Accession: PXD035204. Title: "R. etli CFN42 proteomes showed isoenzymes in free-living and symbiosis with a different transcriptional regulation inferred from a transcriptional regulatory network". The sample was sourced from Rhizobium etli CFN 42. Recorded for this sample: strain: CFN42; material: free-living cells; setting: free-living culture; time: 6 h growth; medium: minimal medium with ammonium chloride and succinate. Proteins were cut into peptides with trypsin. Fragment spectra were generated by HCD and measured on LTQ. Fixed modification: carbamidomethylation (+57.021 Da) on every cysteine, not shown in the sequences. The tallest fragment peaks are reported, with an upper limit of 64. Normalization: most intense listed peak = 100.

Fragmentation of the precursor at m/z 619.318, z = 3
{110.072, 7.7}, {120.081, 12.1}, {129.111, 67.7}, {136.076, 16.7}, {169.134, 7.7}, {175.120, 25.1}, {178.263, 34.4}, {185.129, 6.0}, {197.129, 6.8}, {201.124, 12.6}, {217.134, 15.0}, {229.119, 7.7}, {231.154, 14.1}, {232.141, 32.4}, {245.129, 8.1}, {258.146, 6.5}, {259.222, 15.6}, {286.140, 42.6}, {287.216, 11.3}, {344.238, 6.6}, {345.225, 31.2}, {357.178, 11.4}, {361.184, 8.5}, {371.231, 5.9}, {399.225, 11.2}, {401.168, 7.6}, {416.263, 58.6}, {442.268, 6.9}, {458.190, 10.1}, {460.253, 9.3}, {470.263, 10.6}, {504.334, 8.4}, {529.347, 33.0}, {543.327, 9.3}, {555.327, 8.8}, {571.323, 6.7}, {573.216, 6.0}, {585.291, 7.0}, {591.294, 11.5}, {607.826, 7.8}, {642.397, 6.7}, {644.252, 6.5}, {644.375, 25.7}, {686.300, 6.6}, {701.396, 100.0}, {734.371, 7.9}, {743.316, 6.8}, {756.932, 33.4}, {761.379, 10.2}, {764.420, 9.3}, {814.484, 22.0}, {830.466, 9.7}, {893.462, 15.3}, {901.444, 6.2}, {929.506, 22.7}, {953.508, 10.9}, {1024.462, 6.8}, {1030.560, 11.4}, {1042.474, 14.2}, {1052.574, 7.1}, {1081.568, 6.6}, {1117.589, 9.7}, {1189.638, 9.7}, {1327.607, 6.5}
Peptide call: GDILADGPSTDLGDLALGR (99%)
PTMs: none
Elemental formula: C78H130N22O30
Calculated mass: 1854.9323 Da
Explained intensity: 54%
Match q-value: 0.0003
Protein match: DNA-directed RNA polymerase subunit beta (rpoB, Q2K9M4)
Residues: 789-807
Protein's organism: Rhizobium etli
Observed mass: 1854.932 Da
Order taken from the database: G1-I3
Ion assignments:
701.396 → y7
416.263 → y4
286.140 → b3
529.347 → y5
232.141 → y2
345.225 → y3
644.375 → y6
175.120 → y1
929.506 → y9
814.484 → y8
1042.474 → b11
201.124 → int DI-CO
1030.560 → y10
357.178 → int LADG
399.225 → b4
470.263 → b5
1117.589 → y11
607.826 → y12²⁺
229.119 → int DI
401.168 → int PSTD
585.291 → b6
442.268 → a5
1024.462 → b11-H2O
1327.607 → b14
258.146 → a3
185.129 → int LA
371.231 → a4